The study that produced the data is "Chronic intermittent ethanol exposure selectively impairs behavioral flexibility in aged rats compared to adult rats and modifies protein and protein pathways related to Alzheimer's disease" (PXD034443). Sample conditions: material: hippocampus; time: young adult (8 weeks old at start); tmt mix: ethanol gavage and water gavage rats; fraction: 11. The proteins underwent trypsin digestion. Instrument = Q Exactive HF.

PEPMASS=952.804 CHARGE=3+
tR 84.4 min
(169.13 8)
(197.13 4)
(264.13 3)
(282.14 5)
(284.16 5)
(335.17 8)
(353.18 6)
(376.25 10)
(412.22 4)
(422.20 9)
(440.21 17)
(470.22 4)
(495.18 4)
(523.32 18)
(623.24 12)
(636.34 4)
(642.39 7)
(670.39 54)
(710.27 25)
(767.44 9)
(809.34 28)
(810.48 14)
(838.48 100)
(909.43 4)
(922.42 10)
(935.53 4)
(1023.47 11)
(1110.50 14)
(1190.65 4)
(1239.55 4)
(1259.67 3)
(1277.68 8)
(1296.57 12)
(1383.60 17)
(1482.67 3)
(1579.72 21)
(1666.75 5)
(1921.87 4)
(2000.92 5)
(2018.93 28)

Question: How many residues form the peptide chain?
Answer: 25 residues in total.

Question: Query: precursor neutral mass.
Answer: 2855.390 Da, which is the difference m/z − 1.00728 multiplied by 3.

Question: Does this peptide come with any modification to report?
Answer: Yes, it bears a TMTpro tag on the N-terminus, carbamidomethylation on C23 and carbamidomethylation on C24.

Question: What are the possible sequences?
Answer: (tmtpro)-AFFPAPPSASPVSGESTIVSGAC(cam)C(cam)R
ID confidence: very strong
Next best: n/a

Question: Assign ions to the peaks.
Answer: 838.48 b5+, 670.39 b3+, 809.34 y7+, 2018.93 y20+, 710.27 y6+, 1579.72 y15+, 523.32 b2+, 440.21 int PPSAS, 1383.60 y13+, 1110.50 y10+, 810.48 a5+, 623.24 y5+, 1296.57 y12+, 1023.47 y9+, 376.25 b1+, 922.42 y8+, 767.44 b4+, 169.13 int PV-CO, 1277.68 b10+, 642.39 a3+, 353.18 int APPS, 282.14 int PPS, 2000.92 y20-H2O+, 284.16 int SPV, 1666.75 y16+, 1239.55 y11+, 495.18 y3+, 1190.65 b9+, 1921.87 y19+, 470.22 int PVSGE, 197.13 int PV, 935.53 b6+, 1482.67 y14+, 1259.67 b10-H2O+, 264.13 int PPS-H2O

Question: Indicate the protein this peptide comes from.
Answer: Phospholipid phosphatase related 2 (Plppr2, F1LR33), residues 94 to 118.

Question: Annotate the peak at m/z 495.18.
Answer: m/z 495.18 is y3+: the last 3 residues (CCR), charge 1+.

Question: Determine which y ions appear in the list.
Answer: y3, y5, y6, y7, y8, y9, y10, y11, y12, y13, y14, y15, y16, y19 and y20.

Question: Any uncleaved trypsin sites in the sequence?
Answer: Missed sites: 0.